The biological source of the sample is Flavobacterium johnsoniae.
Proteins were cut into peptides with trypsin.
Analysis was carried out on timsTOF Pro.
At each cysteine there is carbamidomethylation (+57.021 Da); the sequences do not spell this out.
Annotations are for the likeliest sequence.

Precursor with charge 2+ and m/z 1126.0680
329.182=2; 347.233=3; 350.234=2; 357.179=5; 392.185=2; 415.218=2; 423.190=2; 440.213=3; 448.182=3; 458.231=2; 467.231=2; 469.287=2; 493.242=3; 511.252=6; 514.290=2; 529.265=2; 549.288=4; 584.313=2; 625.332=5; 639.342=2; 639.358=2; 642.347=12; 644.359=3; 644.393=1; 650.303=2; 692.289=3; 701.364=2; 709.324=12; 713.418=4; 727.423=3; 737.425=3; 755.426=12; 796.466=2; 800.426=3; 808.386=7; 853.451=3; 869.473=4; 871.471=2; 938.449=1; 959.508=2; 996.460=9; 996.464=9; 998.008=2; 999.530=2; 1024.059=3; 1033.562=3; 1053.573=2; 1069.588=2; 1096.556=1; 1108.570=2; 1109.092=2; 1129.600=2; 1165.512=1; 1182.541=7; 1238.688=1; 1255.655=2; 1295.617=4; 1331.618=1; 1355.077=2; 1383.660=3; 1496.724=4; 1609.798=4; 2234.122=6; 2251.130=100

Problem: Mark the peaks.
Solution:
precursor: 2251.130
b_6: 642.347
b_7: 755.426
y_6: 709.324
y_9: 996.464
y_7: 808.386
y_10: 1182.541
b_5-H2O: 511.252
b_3: 357.179
y_5: 549.288
y_13: 1496.724
y_14: 1609.798
b_8: 869.473
y_11: 1295.617
b_4-H2O: 440.213
b_7-H2O: 737.425
y_3: 347.233
y_6-NH3: 692.289
b_10: 1069.588
b_5: 529.265
b_4: 458.231
a_3: 329.182
b_11: 1255.655
y_10-NH3: 1165.512

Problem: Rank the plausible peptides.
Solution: EQVTALLNSIWSTVCSDISK
Probability: 99%

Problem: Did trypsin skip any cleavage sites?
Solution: Zero.

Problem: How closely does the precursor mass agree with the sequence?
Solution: Compared with the calculated m/z (1126.0674), the error amounts to +0.6 ppm.